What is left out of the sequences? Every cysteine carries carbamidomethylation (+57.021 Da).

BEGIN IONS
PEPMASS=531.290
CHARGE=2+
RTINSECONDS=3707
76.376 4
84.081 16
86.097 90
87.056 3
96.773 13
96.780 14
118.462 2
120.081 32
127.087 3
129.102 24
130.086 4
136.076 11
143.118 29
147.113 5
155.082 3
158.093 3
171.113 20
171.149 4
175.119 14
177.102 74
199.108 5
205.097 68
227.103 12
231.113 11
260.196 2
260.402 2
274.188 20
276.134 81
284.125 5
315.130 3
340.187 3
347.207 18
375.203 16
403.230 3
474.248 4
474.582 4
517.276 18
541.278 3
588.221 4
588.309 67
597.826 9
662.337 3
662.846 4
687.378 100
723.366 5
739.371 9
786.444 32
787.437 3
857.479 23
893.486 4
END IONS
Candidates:
1) GFAVVANEVR | confident
Elemental formula: C47H76N14O14
Calculated mass: 1060.5665 Da
Backbone bonds with an ion: 8 of 9
Protein: Heme-based aerotactic transducer HemAT (hemAT, O07621)
Protein positions: 320-329
Precursor neutral mass: 1060.565 Da
Stretches of unproven order: G1-F2
Fragment ions: 87.056 -> imm N, 120.081 -> imm F, 143.118 -> int. AV-CO, 158.093 -> y1-NH3+, 171.113 -> int. AV, 175.119 -> y1+, 177.102 -> a2+, 205.097 -> b2+, 274.188 -> y2+, 276.134 -> b3+, 315.130 -> int. ANE, 347.207 -> a4+, 375.203 -> b4+, 403.230 -> y3+, 517.276 -> y4+, 588.309 -> y5+, 687.378 -> y6+, 786.444 -> y7+, 857.479 -> y8+

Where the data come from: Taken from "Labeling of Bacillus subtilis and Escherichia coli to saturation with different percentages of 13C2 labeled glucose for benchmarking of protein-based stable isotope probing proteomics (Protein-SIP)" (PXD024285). Species in the dataset: Escherichia coli and Bacillus subtilis subsp. subtilis 6051-HGW. Sample conditions: strain: ATCC 6051; material: cells; medium: Bacillus minimal medium with glucose; treatment: glucose-2-13C labeling; dose: 0% 13C2 glucose (natural abundance). The peptides come from proteins digested with trypsin. For these measurements the instrument was Q Exactive Plus and fragmentation was done by HCD.